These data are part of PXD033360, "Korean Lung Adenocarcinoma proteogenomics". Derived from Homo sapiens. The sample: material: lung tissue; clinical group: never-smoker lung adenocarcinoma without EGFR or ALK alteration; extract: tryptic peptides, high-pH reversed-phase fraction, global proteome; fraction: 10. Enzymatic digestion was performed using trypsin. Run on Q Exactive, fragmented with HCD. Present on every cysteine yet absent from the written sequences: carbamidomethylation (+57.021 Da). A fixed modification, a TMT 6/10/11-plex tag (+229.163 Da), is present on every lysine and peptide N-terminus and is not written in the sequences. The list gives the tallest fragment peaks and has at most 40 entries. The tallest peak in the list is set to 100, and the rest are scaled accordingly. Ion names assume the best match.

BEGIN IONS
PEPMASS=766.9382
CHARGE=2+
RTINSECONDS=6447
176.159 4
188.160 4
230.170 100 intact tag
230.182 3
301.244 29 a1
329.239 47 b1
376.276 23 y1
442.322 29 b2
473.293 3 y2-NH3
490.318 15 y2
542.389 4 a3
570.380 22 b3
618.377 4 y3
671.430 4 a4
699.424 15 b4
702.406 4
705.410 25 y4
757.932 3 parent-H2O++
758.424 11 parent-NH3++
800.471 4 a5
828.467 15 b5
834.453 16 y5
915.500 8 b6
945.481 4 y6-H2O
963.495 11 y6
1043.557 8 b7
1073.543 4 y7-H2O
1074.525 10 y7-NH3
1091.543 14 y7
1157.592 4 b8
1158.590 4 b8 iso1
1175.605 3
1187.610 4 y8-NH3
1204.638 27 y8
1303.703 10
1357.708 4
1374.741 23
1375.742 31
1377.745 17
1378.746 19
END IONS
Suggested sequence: VLQEESQNK (confidence 99%)
Precursor error: +0.4 ppm
Explained intensity: 79%
Cleavages seen: 8 of 8
From protein: Spectrin alpha chain, erythrocytic 1 (SPTA1, P02549)
Position in protein: 1889-1897
Species: Homo sapiens
Neutral mass: 1531.862 Da